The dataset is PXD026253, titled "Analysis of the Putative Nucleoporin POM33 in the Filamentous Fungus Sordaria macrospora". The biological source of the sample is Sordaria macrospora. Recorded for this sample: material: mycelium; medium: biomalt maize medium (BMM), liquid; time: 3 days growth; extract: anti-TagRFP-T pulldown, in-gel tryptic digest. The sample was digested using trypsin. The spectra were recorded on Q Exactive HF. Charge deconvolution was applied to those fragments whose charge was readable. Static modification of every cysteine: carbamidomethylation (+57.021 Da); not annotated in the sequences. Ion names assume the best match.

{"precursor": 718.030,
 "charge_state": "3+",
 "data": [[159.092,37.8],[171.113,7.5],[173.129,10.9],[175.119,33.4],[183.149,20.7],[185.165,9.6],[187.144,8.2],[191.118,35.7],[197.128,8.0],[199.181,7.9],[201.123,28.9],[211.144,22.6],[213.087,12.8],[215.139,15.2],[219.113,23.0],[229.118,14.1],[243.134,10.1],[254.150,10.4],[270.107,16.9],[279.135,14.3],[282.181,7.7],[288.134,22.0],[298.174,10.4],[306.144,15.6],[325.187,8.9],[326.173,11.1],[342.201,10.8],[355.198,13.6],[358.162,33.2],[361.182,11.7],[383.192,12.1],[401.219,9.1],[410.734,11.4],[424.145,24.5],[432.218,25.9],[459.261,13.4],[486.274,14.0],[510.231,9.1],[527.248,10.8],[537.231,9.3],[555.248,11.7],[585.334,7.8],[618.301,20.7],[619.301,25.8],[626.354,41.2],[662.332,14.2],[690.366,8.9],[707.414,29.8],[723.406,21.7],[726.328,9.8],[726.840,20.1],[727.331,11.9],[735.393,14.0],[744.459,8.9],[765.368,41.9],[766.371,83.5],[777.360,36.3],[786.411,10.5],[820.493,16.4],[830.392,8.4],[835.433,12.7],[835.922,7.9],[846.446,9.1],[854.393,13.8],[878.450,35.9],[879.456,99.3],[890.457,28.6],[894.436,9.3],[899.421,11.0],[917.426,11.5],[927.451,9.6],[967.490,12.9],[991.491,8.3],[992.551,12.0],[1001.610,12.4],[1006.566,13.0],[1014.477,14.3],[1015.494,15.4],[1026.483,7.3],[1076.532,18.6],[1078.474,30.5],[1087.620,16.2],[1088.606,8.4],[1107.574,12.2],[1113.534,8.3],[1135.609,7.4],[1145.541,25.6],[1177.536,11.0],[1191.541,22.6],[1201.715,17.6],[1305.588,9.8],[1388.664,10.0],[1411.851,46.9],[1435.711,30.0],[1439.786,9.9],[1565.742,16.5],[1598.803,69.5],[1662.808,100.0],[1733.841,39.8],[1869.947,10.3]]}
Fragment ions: y1 +R (175.119), y3 +GE (361.182), y6 +FAM(ox) (726.328), y7 +Q (854.393), y9 +SH (1078.474), y10 +V (1177.536), y11 +Q (1305.588), y12^2+ +F (726.840), y13 +L (1565.742), y14 +P (1662.808), y15 +A (1733.841), y17^2+ +SL (967.490), b2 +AF (219.113), b3 +S (306.144), y9-CH4SO (1014.477), y12-CH4SO (1388.664), y14-CH4SO (1598.803), b3-H2O (288.134), b4-H2O (401.219), a2 (191.118), p^2+ (1076.532), int(LAP) (282.181), int(PLFQ) (486.274)
Proposed peptide: AFSLAPLFQVSHQFAM(ox)GER - 90%
Molecular formula: C98H146N26O27S
Bond coverage: 13 of 18
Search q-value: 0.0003
Species: Sordaria macrospora
Precursor neutral mass: 2151.068 Da